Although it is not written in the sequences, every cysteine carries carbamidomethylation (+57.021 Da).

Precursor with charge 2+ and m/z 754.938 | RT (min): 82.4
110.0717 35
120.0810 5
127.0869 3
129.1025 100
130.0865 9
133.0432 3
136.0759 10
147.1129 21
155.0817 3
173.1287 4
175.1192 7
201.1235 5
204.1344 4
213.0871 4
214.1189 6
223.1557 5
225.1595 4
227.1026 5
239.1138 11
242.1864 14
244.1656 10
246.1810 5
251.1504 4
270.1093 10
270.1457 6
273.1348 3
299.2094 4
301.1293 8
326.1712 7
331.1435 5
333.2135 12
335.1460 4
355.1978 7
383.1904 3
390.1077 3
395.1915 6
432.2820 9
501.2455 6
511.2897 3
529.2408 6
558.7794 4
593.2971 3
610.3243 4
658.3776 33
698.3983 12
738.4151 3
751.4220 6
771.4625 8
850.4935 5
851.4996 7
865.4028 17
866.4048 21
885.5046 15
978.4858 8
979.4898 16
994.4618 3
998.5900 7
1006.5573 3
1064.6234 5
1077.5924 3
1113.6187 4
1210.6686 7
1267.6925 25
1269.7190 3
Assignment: LKGPDINLPEVSVK - firm
Mods: none | Molecular formula: C68H117N17O21 | Calculated mass: 1507.8610 Da | Intensity explained: 54% | Bonds covered: 12 of 13 | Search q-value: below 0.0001 | Protein's organism: Mus musculus
Fragment ions: y1+ +K (147.1129); y2+ +V (246.1810); y3+ +S (333.2135); y4+ +V (432.2820); y6+ +PE (658.3776); y7+ +L (771.4625); y8+ +N (885.5046); y9+ +I (998.5900); y10+ +D (1113.6187); y11+ +P (1210.6686); y12+ +G (1267.6925); y13++ +K (698.3983); b2+ +LK (242.1864); b3+ +G (299.2094); b5+ +PD (511.2897); b7+ +IN (738.4151); b8+ +L (851.4996); b10+ +PE (1077.5924); y1-H2O+ (129.1025); y1-NH3+ (130.0865); b2-NH3+ (225.1595); GPD internal (270.1093); PDI internal (326.1712); GPDI internal (383.1904)

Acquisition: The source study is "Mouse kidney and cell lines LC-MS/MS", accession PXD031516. Sample organism: Mus musculus. Conditions of this sample: genotype: wild type. Proteolysis: trypsin. Fragmentation by HCD.